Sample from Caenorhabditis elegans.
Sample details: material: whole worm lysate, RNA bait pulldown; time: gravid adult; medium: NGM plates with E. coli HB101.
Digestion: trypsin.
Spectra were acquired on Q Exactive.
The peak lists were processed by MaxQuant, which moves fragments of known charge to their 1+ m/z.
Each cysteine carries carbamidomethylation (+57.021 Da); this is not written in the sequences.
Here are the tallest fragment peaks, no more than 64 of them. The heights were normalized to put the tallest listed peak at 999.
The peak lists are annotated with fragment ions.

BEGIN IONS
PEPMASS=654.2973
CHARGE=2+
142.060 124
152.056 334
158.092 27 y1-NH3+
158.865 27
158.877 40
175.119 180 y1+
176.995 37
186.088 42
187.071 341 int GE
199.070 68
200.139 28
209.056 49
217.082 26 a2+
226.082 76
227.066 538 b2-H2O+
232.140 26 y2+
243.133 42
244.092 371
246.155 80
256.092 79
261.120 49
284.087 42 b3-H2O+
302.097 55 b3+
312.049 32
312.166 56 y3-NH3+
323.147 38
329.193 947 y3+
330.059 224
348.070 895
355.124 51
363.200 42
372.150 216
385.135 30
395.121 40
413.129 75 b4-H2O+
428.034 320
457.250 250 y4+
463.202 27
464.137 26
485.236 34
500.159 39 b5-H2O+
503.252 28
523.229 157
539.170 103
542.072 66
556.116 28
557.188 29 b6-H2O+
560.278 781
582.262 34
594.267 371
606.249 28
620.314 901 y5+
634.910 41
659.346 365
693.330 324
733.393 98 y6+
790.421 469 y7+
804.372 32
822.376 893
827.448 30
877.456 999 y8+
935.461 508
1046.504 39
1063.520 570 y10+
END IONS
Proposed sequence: EDGESGIYQPGR
Posterior probability: 99%
Alternative assignments: none in contention
Modified residues: none; Molecular formula: C54H82N16O22; Precursor error: +0.8 ppm; Intensity explained: 44%; Cleavages seen: 10 of 11; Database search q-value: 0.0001; From protein: Rab-GAP TBC domain-containing protein (tbc-17, Q9U2D8); Species: Caenorhabditis elegans; Order not shown by the fragments: E1-D2